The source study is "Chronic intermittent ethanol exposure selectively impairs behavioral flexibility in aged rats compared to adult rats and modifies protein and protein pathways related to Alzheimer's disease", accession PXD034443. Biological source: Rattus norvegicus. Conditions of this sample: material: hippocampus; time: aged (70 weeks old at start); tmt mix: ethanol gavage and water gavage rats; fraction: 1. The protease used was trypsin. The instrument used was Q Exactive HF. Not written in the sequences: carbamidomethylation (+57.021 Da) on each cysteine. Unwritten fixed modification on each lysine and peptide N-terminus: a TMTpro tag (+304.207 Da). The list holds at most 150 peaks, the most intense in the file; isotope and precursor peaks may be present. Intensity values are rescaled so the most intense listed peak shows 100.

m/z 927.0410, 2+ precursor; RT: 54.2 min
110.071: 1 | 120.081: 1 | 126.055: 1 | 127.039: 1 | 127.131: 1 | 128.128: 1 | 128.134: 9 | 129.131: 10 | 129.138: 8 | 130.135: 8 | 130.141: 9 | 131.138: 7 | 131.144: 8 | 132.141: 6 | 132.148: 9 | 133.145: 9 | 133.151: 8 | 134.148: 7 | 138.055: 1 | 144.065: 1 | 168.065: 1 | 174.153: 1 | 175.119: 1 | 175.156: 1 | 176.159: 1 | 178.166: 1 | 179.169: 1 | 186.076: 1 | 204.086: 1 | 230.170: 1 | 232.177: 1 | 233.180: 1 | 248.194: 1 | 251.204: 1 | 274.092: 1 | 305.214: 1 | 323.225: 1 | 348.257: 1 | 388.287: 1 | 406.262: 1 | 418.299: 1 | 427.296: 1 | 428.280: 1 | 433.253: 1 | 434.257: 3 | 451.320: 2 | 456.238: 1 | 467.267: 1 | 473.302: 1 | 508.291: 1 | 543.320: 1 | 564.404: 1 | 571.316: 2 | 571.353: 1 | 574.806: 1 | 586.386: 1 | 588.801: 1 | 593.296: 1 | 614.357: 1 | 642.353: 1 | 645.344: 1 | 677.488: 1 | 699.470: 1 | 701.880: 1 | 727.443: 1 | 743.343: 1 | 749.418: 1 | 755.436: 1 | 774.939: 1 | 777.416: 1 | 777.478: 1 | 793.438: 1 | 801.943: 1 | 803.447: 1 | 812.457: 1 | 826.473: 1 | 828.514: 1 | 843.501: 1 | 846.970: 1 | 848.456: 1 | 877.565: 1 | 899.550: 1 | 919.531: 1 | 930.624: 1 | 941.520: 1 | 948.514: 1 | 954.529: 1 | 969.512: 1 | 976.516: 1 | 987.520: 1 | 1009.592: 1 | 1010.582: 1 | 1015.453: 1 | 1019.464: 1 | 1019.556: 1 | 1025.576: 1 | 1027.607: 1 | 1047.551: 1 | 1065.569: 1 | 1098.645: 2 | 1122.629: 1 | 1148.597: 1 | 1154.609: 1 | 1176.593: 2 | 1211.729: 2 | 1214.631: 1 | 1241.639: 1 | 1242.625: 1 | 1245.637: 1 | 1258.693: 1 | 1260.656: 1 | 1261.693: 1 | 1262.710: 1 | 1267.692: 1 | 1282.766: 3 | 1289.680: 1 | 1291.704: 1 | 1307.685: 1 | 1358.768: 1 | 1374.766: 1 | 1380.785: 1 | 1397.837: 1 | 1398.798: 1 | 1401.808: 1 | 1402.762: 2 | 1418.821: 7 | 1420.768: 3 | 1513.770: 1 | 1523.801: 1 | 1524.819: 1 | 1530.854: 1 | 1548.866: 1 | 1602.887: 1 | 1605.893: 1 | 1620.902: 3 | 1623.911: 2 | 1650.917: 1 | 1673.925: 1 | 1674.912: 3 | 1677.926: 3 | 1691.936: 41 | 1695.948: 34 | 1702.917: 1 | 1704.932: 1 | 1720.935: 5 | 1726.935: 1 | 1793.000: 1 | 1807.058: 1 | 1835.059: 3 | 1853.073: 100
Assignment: EHALAQAELLK and a sodium ion in place of a proton (+21.982 Da), position not fixed by the fragments
Certainty: 40%
Precursor neutral mass: 1852.067 Da
Peak identities:
110.071 → Imm-H
127.131 → reporter
128.128 → reporter
128.134 → reporter
129.131 → reporter
129.138 → reporter
130.135 → reporter
130.141 → reporter
131.138 → reporter
131.144 → reporter
132.141 → reporter
132.148 → reporter
133.145 → reporter
133.151 → reporter
134.148 → reporter
305.214 → intact tag
406.262 → a1
434.257 → b1
451.320 → y1
543.320 → a2
564.404 → y2
571.316 → b2
588.801 → b8^2
614.357 → a3
642.353 → b3
645.344 → b9^2
677.488 → y3
701.880 → b10^2
727.443 → a4
755.436 → b4
826.473 → b5
828.514 → y4
899.550 → y5
954.529 → b6
1009.592 → y6-H2O
1010.582 → y6-NH3
1025.576 → b7
1027.607 → y6
1098.645 → y7
1148.597 → a8
1176.593 → b8
1211.729 → y8
1282.766 → y9
1289.680 → b9
1374.766 → a10
1401.808 → y10-H2O
1402.762 → b10
1853.073 → precursor